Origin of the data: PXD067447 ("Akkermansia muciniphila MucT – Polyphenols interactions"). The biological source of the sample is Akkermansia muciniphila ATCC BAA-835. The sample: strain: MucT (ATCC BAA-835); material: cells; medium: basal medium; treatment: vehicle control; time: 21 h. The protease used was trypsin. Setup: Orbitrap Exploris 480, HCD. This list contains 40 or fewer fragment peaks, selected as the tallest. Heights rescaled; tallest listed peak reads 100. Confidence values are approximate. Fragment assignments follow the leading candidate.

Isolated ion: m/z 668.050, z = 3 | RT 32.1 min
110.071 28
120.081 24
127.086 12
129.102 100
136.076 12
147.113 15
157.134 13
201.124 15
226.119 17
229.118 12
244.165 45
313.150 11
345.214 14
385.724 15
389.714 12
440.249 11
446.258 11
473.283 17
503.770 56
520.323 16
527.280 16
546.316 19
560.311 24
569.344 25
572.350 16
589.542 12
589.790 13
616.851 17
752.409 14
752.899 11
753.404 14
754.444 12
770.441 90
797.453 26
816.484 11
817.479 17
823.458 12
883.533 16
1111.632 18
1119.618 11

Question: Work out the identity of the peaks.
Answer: y1 at 147.11, y2 at 244.17, y3 at 345.21, y5 at 572.35, y7 at 770.44, y7 2+ at 385.72, y8 at 883.53, y10 at 1111.63, y15 2+ at 823.46, b2 at 229.12, b7 at 754.44, b8 2+ at 446.26, b9 2+ at 503.77, b10 at 1119.62, b10 2+ at 560.31, b11 2+ at 616.85, y1-H2O at 129.10, y7-NH3 at 753.40, a2 at 201.12, internal PTN at 313.15, internal PTNIT at 527.28, imm. H at 110.07

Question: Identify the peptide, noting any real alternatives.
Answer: LDKNAVLHDLLPTNITPK, 0.99

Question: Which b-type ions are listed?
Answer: b2, b7, b8, b9, b10 and b11.

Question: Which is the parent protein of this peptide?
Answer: Transcription termination/antitermination protein NusA (nusA, B2UQQ4), residues 88 to 105.